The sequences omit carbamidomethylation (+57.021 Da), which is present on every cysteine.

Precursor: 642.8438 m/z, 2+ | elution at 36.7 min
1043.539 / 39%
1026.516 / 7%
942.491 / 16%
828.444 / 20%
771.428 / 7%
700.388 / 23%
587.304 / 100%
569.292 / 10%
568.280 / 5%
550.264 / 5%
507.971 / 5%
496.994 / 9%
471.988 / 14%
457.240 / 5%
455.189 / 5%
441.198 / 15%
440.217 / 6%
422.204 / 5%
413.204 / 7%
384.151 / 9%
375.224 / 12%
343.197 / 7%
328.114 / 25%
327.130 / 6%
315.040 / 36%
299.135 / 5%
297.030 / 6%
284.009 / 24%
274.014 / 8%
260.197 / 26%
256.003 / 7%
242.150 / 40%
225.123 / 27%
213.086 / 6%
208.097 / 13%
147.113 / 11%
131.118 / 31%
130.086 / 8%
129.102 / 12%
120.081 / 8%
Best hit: LQTNGALPDDLK
Estimated probability: 99%
Competing matches: none
Formula: C55H93N15O20; Cleavages seen: 9 of 11; Protein: Chymotrypsin-like elastase family member 2B (CELA2B, P08218); Location: 163-174; Observed mass: 1283.673 Da
Fragment assignments:
1043.539 / 39% (y10)
1026.516 / 7% (y10-NH3)
942.491 / 16% (y9)
828.444 / 20% (y8)
771.428 / 7% (y7)
700.388 / 23% (y6)
587.304 / 100% (y5)
569.292 / 10% (y5-H2O)
568.280 / 5% (unassigned)
550.264 / 5% (unassigned)
507.971 / 5% (unassigned)
496.994 / 9% (unassigned)
471.988 / 14% (unassigned)
457.240 / 5% (b4)
455.189 / 5% (unassigned)
441.198 / 15% (int LPDD)
440.217 / 6% (b4-NH3)
422.204 / 5% (unassigned)
413.204 / 7% (unassigned)
384.151 / 9% (unassigned)
375.224 / 12% (y3)
343.197 / 7% (b3)
328.114 / 25% (int PDD)
327.130 / 6% (unassigned)
315.040 / 36% (unassigned)
299.135 / 5% (unassigned)
297.030 / 6% (unassigned)
284.009 / 24% (unassigned)
274.014 / 8% (unassigned)
260.197 / 26% (y2)
256.003 / 7% (unassigned)
242.150 / 40% (b2)
225.123 / 27% (b2-NH3)
213.086 / 6% (int PD)
208.097 / 13% (unassigned)
147.113 / 11% (y1)
131.118 / 31% (unassigned)
130.086 / 8% (y1-NH3)
129.102 / 12% (y1-H2O)
120.081 / 8% (unassigned)

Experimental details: The sample analysed here came from Homo sapiens. Digestion protease: trypsin. Fragmentation was carried out by HCD.